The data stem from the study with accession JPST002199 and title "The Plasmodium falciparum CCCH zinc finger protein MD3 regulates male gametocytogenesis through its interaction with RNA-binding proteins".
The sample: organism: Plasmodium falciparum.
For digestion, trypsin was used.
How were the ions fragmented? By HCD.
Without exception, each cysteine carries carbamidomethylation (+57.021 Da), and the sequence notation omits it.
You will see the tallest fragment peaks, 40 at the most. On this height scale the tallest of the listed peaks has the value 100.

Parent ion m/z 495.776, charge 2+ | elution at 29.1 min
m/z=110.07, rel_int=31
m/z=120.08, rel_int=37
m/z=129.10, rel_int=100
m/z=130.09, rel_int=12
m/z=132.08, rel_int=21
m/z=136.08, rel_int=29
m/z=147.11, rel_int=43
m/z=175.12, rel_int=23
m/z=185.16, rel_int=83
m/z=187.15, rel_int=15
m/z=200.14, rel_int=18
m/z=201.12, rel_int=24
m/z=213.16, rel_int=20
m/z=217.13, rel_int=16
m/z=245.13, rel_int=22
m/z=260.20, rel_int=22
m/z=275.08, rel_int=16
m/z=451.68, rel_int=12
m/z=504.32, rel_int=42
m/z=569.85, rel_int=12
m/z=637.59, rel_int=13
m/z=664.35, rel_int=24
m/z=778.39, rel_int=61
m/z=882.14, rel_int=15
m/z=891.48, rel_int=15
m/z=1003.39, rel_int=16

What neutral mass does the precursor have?
A neutral mass of 989.537 Da follows from (m/z − 1.00728) × 2.

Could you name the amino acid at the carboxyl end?
Lysine (K)

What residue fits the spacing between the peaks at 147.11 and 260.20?
With a residue mass of 113.08, leucine or isoleucine (L/I) matches the gap of 113.09.

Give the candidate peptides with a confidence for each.
VLNCPFIK [very strong]

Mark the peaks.
120.08 is immonium F, 129.10 is y1-18, 130.09 is y1-17, 147.11 is y1, 185.16 is a2, 213.16 is b2, 217.13 is internal PF-28, 245.13 is internal PF, 260.20 is y2, 275.08 is internal NC, 504.32 is y4, 664.35 is y5, 778.39 is y6, 891.48 is y7

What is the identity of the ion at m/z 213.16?
The peak at m/z 213.16 belongs to b2, i.e. the first 2 residues (VL), charge 1+.

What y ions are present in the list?
y1, y2, y4, y5, y6 and y7.